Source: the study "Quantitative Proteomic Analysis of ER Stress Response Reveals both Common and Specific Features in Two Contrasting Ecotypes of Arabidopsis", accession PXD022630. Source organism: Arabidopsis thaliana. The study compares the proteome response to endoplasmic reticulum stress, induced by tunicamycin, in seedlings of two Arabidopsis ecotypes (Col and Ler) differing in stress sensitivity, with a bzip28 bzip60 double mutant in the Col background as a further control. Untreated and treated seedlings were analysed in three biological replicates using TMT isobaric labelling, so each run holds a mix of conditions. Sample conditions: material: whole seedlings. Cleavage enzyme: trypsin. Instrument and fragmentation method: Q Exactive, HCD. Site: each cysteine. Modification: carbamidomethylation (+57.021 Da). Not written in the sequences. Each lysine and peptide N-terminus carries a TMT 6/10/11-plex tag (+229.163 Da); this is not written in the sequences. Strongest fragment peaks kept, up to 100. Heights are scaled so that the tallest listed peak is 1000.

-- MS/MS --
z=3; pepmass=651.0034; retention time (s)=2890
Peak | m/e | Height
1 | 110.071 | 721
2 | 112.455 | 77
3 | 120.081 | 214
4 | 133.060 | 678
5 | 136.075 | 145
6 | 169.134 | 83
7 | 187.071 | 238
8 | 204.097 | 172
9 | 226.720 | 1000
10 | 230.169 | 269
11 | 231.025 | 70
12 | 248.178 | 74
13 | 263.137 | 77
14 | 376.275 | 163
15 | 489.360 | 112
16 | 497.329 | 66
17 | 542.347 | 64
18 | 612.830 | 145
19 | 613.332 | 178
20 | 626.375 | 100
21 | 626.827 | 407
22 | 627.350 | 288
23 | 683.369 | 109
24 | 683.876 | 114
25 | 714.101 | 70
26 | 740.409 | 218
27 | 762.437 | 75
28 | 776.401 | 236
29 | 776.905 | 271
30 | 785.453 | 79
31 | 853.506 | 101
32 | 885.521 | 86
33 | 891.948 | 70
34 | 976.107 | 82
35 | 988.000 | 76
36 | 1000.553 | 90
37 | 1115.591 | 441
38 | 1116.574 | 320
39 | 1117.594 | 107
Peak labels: 110.071 imm. H, 120.081 imm. F, 133.060 y1+, 187.071 y2-NH3+, 204.097 y2+, 230.169 intact tag, 497.329 b3+, 626.375 b4+, 626.827 b9++, 683.369 b10++, 683.876 b10++ M+1, 740.409 b5+, 776.401 b12++, 776.905 b12++ M+1, 853.506 b6+, 1000.553 b7+, 1115.591 b8+
Putative IDs: {"GPIENLFDHIADPVAN": "50%", "GPIENLFDHLADPVAN": "50%"}
I/L variants: identical fragment masses.
Neutral mass: 1949.988 Da